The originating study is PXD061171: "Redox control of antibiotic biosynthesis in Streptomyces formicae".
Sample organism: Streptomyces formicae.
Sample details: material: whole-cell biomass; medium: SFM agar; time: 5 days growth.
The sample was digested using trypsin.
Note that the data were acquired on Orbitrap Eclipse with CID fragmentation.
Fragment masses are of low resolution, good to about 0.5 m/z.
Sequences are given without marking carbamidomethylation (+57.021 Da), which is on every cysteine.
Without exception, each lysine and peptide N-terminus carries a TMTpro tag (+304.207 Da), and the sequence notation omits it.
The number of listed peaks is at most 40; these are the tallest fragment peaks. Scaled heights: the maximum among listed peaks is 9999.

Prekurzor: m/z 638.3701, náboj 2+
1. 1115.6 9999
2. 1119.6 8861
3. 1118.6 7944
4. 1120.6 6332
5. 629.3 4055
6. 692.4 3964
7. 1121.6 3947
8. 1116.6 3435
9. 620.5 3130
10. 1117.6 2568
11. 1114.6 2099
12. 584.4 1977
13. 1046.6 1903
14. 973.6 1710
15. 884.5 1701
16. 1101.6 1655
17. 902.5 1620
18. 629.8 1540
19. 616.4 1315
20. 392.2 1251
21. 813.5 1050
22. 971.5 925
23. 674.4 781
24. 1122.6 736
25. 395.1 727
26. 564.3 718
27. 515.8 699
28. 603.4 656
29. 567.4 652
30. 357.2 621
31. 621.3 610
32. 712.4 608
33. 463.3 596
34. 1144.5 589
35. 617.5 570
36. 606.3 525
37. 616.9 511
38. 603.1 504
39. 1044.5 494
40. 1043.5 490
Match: SATQPLAGAR - 99%
Modifications: only the fixed ones; Molecular formula: C48[13C]7H95N15[15N]2O17; Monoisotopic mass: 1274.7267 Da; Matched intensity: 27%; Protein: Adenosylhomocysteinase (ahcY, A0A291Q9P7); Species: Streptomyces formicae; Neutral mass: 1274.726 Da; Termini: one end was not made by the enzyme; Residues the ladder does not order: P5-L6, G8-A9
Labelled peaks: 357.2 [y4-NH3]; 392.2 [b1]; 463.3 [b2]; 564.3 [b3]; 567.4 [y6-NH3]; 584.4 [y6]; 629.3 [prec-H2O++]; 674.4 [b4-H2O]; 692.4 [b4]; 712.4 [y7]; 813.5 [y8]; 884.5 [y9]; 902.5 [b6]; 973.6 [b7]; 1101.6 [b9]